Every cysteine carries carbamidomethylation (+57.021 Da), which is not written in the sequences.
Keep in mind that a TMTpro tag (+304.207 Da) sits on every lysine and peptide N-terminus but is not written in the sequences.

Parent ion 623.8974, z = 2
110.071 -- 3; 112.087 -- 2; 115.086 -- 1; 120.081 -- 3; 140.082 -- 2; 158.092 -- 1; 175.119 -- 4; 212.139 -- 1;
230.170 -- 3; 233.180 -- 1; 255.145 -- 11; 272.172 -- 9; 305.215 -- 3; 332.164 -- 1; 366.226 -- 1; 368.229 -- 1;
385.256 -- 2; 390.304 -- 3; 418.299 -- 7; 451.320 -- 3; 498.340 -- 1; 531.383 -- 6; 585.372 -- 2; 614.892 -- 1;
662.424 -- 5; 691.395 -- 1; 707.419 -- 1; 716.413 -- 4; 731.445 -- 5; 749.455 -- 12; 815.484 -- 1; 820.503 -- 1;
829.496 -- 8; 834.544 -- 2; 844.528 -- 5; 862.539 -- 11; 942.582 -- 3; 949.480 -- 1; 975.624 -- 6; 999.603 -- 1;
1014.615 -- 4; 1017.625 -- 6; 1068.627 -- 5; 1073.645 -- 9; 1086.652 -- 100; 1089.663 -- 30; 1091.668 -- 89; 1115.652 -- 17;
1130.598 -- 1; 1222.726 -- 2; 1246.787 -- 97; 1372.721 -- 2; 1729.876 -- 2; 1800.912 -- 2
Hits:
1) LLMSLLPR, high
Calculated mass: 1245.7804 Da | Mass error: -0.1 ppm | Cleavages seen: 7 of 7 | Precursor neutral mass: 1245.780 Da | Order taken from the database: none
Annotation:
imm(R-NH3)	112.09
y1-NH3	158.09
y1	175.12
y2-NH3	255.15
y2	272.17
cleaved tag	305.22
LMS internal	332.16
y3-NH3	368.23
y3	385.26
a1	390.30
b1	418.30
y4	498.34
b2	531.38
y5	585.37
precursor-H2O^2	614.89
b3	662.42
y6	716.41
b4-H2O	731.45
b4	749.46
y7	829.50
a5	834.54
b5-H2O	844.53
b5	862.54
b6	975.62
precursor	1246.79

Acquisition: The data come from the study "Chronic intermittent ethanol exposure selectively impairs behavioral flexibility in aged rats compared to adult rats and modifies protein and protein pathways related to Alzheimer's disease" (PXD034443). Species of origin: Rattus norvegicus. The sample: material: hippocampus; time: young adult (8 weeks old at start); tmt mix: ethanol gavage and water gavage rats; fraction: 11. Proteins were cut into peptides with trypsin. Measurements were performed with Q Exactive HF as the instrument.